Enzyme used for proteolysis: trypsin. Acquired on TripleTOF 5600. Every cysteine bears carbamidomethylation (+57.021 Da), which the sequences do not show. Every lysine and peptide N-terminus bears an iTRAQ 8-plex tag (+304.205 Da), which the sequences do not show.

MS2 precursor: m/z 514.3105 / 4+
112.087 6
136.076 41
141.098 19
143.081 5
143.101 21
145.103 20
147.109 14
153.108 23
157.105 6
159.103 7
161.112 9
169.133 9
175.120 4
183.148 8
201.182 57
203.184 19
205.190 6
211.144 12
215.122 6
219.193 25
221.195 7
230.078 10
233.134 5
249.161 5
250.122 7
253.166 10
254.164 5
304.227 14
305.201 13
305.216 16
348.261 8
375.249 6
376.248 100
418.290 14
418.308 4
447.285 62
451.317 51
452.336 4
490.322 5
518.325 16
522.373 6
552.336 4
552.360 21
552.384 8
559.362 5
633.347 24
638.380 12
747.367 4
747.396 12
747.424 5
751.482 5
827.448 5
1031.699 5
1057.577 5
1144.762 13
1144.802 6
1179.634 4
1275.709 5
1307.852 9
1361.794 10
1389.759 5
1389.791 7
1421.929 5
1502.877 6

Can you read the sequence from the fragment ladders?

Precursor neutral mass is 2053.213 Da (m/z 514.3105, charge state 4+).

y series, read from the C-terminus, beginning at water plus a proton (19.018):
y1 451.317: +432.299 = K(+304.21)
y2 552.360: +101.043 = T
y(n) 1031.699: +479.339 = an unresolved gap
y(n) 1307.852: +276.153 = a gap consistent with L/I + Y
Subtracting the last y ion from MH+: 746.37 = an unresolved gap

Series: b; read from: N-terminus; start: a proton (1.007):
b1 376.248: +375.241 = A with the terminal +304.21
b2 447.285: +71.037 = A
b3 518.325: +71.040 = A
b4 633.347: +115.022 = D
b5 747.396: +114.049 = N
b(n) 1179.634: +432.238 = an unresolved gap
b(n) 1389.791: +210.157 = an unresolved gap
b(n) 1502.877: +113.086 = L/I
Delta (MH+ - H2O - last b): 533.33 = a gap consistent with K(+304.21) + T

The complement of y 1031.699 lies 156.11 from b 1179.634: R

Combined: AAADN<gap 276.153>R<gap 210.157>LTK. These steps give only the mass of each gap. Mass does not tell L from I, so L stands for either.

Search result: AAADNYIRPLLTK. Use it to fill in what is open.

- YI: calculated 276.147, observed 276.153
- PL: calculated 210.137, observed 210.157
Its calculated mass is 2053.215 Da, and the precursor gives 2053.213.

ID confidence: 0.99
Assignments:
112.09 R-17 immonium
136.08 Y immonium
143.08 internal AA
183.15 internal PL-28
211.14 internal PL
230.08 internal DN
348.26 a1
376.25 b1
447.29 b2
451.32 y1
490.32 a3
518.33 b3
552.36 y2
633.35 b4
747.40 b5
1031.70 y6
1144.76 y7
1179.63 b8
1307.85 y8
1389.79 b10
1502.88 b11